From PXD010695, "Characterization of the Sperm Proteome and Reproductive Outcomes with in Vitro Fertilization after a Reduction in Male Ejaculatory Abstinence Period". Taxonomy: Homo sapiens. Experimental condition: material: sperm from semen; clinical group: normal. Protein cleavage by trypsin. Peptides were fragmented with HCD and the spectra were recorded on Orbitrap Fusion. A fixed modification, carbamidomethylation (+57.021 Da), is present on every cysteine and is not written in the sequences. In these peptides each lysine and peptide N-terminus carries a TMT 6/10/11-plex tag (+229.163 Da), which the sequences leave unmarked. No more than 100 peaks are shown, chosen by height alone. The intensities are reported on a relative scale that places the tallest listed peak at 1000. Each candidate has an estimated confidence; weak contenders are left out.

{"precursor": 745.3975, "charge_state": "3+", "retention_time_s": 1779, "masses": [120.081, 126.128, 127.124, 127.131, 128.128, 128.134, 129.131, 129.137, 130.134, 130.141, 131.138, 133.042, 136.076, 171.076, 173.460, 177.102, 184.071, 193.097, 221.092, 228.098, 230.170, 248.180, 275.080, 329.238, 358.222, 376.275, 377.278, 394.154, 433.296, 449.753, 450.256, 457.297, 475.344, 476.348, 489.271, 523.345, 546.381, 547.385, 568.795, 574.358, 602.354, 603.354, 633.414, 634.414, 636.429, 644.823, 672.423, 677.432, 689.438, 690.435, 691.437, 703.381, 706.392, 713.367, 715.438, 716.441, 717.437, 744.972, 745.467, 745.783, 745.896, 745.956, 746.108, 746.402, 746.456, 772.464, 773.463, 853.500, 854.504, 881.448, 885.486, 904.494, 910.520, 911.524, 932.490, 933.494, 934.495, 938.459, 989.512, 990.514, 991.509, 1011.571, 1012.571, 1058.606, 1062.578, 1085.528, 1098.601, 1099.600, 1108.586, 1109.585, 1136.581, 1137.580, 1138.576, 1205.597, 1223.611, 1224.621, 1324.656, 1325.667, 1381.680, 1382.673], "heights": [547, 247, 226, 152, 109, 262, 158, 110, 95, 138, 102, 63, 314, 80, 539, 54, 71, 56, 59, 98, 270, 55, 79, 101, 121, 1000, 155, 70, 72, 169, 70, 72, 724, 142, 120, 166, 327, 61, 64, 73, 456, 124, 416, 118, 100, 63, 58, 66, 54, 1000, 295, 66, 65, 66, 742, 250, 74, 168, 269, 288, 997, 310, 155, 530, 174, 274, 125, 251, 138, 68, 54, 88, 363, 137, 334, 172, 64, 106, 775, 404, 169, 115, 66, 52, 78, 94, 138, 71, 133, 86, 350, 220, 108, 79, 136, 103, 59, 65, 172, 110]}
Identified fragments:
376.275,y1
475.344,y2
546.381,y3
633.414,y4
690.435,y5
853.500,y6
910.520,y7
1011.571,y8
1098.601,y9
329.238,b1
489.271,b2
602.354,b3
715.438,b4
772.464,b5
932.490,b6
989.512,b7
1136.581,b8
1223.611,b9
1324.656,b10
1381.680,b11
672.423,y5-18
1205.597,b9-18
574.358,a3
904.494,a6
1108.586,a8
193.097,GY-28 internal
221.092,GY internal
275.080,GCG internal
120.081,immonium F
133.042,immonium C(cam)
136.076,immonium Y
230.170,cleaved tag
126.128,tag reporter
127.124,tag reporter
127.131,tag reporter
128.128,tag reporter
128.134,tag reporter
129.131,tag reporter
129.137,tag reporter
130.134,tag reporter
130.141,tag reporter
131.138,tag reporter
377.278,y1 13C
476.348,y2 13C
547.385,y3 13C
603.354,b3 13C
634.414,y4 13C
691.437,y5 13C
716.441,b4 13C
717.437,b4 13C2
773.463,b5 13C
854.504,y6 13C
911.524,y7 13C
933.494,b6 13C
934.495,b6 13C2
990.514,b7 13C
991.509,b7 13C2
1012.571,y8 13C
1099.600,y9 13C
1109.585,a8 13C
1137.580,b8 13C
1138.576,b8 13C2
1224.621,b9 13C
1325.667,b10 13C
1382.673,b11 13C
Best candidate: VCLIGCGFSTGYGSAVK
Match probability: 99%
Mods: only the fixed ones
Elemental formula: C93[13C]8H162N22[15N]2O28S2
Calculated mass: 2233.1641 Da
Mass error: +2.9 ppm
Explained intensity: 72%
Cleavages seen: 16 of 16
Neutral mass: 2233.171 Da
Residues whose order the peaks leave open: none